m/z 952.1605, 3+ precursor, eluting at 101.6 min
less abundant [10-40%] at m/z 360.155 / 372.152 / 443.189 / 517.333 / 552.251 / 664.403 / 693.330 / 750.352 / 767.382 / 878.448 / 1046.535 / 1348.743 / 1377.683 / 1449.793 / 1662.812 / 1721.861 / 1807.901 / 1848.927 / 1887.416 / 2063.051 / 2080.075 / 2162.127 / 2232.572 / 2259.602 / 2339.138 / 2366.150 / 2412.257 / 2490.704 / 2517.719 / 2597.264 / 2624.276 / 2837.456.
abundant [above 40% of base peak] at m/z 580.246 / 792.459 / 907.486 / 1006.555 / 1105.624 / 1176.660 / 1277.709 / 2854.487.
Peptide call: (ac)-ASGNAHIGKPAPDFTATAVVDGAFKEIK
ID confidence: 99%
Mods: acetylation on the N-terminus | Chemical formula: C128H200N34O40 | Precursor mass error: -2.3 ppm | Intensity explained: 61% | Cleavages seen: 17 of 27 | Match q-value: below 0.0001 | Observed mass: 2853.460 Da | Residues whose order the peaks leave open: A1-N4, P10-A11, P12-F14, G22-A23, K25-K28
Marked peaks: 360.155 is PDF internal, 372.152 is b4, 443.189 is b5, 517.333 is y4, 552.251 is a6, 580.246 is b6, 664.403 is y5, 693.330 is b7, 750.352 is b8, 792.459 is y7, 878.448 is b9, 907.486 is y8, 1006.555 is y9, 1046.535 is b11, 1105.624 is y10, 1176.660 is y11, 1277.709 is y12, 1348.743 is y13, 1449.793 is y14, 1848.927 is b19, 2162.127 is y21

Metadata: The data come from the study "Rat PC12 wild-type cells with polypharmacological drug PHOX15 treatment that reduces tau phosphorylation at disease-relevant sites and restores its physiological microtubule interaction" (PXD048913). Organism: Rattus norvegicus. Proteins were proteolysed with trypsin. The instrument used was Q Exactive.